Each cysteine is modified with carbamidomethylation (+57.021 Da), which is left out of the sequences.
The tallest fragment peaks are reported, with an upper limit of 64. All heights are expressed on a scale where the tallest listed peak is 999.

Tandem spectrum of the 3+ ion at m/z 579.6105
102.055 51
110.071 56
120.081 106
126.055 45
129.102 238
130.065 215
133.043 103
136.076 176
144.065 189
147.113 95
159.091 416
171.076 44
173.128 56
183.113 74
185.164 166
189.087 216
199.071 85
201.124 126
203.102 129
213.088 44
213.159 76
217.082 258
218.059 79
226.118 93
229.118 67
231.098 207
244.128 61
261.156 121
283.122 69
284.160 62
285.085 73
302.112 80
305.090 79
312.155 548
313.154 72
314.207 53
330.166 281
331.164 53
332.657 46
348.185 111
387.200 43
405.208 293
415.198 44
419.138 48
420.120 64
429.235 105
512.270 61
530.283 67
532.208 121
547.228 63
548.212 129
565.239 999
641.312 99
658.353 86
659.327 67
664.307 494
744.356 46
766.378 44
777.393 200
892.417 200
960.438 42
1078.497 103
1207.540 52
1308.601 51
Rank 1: DTIVTEWDLVCGSNK
Match confidence: 99%
Competing matches: none close
Modified residues: only the fixed ones | Molecular formula: C74H117N19O27S | Calculated mass: 1735.8087 Da | Precursor mass error: +0.6 ppm | Backbone bonds with an ion: 13 of 14 | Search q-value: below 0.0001 | Protein: Organic anion transporter 3 (Slc22a8, O88909) | Position in protein: 106-120 | Organism: Mus musculus | Observed mass: 1735.810 Da | Order not shown by the fragments: D1-T2
Peak annotations: {"y1": 147.113, "y2": 261.156, "y3": 348.185, "y4": 405.208, "y5": 565.239, "y5++": 283.122, "y6": 664.307, "y6++": 332.657, "y7": 777.393, "y8": 892.417, "y9": 1078.497, "y10": 1207.540, "b2": 217.082, "b3": 330.166, "b4": 429.235, "b5": 530.283, "b6": 659.327, "b8": 960.438, "y1-H2O": 129.102, "y2-NH3": 244.128, "y3-NH3": 331.164, "y4-H2O": 387.200, "y5-H2O": 547.228, "y5-NH3": 548.212, "b2-H2O": 199.071, "b3-H2O": 312.155, "b5-H2O": 512.270, "b6-H2O": 641.312, "a2": 189.087, "internal VT-CO": 173.128, "internal VT-H2O": 183.113, "internal IV-CO": 185.164, "internal VT": 201.124, "internal TE-CO": 203.102, "internal TE-H2O": 213.088, "internal IV": 213.159, "internal CG": 218.059, "internal DL": 229.118, "internal TE": 231.098, "internal WD": 302.112, "internal CGS": 305.090, "internal TIV": 314.207, "internal WDL": 415.198, "E immonium": 102.055, "C(cam) immonium": 133.043, "W immonium": 159.091}

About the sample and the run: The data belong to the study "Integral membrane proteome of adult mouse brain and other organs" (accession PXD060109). Taxonomy: Mus musculus. Sample details: genotype: wild type; material: kidney; extract: integral membrane fraction (carbonate-extracted); time: adult. The protease here was trypsin.